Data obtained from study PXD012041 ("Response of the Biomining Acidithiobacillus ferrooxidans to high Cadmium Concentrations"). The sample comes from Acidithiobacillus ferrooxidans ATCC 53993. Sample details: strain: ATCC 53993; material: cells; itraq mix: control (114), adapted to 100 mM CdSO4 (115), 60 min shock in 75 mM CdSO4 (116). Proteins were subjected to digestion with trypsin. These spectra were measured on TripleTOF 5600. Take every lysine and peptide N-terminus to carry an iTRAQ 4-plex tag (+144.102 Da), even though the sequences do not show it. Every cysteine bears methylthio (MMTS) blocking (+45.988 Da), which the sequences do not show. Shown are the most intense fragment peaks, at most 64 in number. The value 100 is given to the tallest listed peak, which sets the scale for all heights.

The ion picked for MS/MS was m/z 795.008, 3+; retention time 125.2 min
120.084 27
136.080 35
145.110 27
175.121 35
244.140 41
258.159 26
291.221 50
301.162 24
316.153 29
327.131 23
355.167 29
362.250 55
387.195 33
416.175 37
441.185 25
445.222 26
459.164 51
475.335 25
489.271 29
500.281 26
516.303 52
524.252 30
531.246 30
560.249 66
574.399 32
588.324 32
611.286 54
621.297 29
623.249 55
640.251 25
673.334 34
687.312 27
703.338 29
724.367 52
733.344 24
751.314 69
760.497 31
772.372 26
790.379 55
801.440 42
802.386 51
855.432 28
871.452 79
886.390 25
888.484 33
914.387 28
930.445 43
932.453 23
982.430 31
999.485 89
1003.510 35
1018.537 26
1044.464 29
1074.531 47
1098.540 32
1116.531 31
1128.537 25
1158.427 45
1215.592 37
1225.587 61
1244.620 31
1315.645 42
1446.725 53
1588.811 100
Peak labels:
y1 175.121
y3 524.252
y4 611.286
y5 724.367
y6 871.452
y7 999.485
y8 1128.537
y9 1225.587
b4 623.249
b5 751.314
b8 1158.427
Peptide matches:
  DM[Oxidation]SEQYEDPEQFISWYR (prob. 99%)
Modified residues: oxidation on M2
Share of listed intensity explained: 24%
Backbone bonds with an ion: 10 of 16
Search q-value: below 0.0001
From protein: Trigger factor (tig, B7J789)
Protein's organism: Acidithiobacillus ferrooxidans